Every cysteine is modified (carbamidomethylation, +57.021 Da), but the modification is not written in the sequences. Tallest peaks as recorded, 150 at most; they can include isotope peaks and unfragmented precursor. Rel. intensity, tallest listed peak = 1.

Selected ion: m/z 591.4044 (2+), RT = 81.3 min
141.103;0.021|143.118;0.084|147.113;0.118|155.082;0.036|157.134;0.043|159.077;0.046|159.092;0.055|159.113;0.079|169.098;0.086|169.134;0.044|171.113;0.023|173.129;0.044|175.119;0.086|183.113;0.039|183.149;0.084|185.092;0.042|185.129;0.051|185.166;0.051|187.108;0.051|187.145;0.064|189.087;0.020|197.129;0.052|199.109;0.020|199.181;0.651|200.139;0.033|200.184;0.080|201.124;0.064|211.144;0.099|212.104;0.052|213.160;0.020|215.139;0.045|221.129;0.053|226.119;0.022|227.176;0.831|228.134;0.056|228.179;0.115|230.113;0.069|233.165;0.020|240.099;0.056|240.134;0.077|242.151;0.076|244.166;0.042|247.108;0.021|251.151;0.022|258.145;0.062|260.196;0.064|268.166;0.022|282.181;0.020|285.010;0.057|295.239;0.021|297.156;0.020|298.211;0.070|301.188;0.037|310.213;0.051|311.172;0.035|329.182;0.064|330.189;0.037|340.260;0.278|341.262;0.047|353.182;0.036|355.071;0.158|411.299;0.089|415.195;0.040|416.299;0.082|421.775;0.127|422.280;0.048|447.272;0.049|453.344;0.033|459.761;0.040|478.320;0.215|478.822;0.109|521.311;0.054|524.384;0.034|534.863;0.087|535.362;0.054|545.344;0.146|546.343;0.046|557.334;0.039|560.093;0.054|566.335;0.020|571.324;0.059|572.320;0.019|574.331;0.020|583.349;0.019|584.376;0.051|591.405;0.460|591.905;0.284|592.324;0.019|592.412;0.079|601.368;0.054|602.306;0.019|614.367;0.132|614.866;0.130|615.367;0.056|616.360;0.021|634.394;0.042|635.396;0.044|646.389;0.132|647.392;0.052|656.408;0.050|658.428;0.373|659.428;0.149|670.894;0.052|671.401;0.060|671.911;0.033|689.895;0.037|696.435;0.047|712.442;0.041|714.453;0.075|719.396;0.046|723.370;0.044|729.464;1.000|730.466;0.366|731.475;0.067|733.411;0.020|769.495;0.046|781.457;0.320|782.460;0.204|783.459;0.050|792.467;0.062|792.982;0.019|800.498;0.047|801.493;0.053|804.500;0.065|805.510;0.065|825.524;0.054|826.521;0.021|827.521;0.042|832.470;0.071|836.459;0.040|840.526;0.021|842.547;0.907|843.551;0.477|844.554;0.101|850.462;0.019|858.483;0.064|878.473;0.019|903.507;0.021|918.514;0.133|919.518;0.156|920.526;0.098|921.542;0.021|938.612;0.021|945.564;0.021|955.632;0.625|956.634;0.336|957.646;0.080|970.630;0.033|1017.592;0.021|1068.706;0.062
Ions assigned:
729.464  y6
842.547  y7
227.176  b2
199.181  a2
955.632  y8
843.551  y7 isotope
591.405  p 2+
658.428  y5
730.466  y6 isotope
956.634  y8 isotope
591.905  p 2+ isotope
340.260  b3
478.320  y8 2+
659.428  y5 isotope
545.344  y4
421.775  y7 2+
147.113  y1
228.179  b2 isotope
478.822  y8 2+ isotope
844.554  y7 2nd isotope
411.299  internal LILA
534.863  y9 2+
416.299  y3
957.646  y8 2nd isotope
200.184  a2 isotope
592.412  p 2+ 2nd isotope
298.211  internal ILA
731.475  y6 2nd isotope
260.196  y2
1068.706  y9
535.362  y9 2+ isotope
825.524  y7-NH3
185.129  internal LA
422.280  y7 2+ isotope
341.262  b3 isotope
546.343  y4 isotope
157.134  internal LA-CO
712.442  y6-NH3
524.384  b5
453.344  b4
826.521  y7-NH3 isotope
938.612  y8-NH3
Candidate: LLILALERLK (confidence 99%)
PTMs: none
Mass error: +3.0 ppm
Backbone bonds with an ion: 9 of 9
Protein: Pre-mRNA-processing-splicing factor 8 (PRPF8, Q6P2Q9)
Residues: 838-847
Organism: Homo sapiens
Measured neutral mass: 1180.794 Da

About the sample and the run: Biological source: Homo sapiens. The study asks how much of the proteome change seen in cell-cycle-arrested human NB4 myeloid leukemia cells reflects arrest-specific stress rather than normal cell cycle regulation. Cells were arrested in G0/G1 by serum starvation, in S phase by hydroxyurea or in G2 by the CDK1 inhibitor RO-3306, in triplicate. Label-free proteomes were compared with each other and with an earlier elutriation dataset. Recorded for this sample: strain: NB4; material: cells; medium: RPMI-1640; method: label-free nanoLC-MS/MS, Q Exactive, Top10 HCD. Proteolytic enzyme: trypsin. Fragmentation mode: HCD.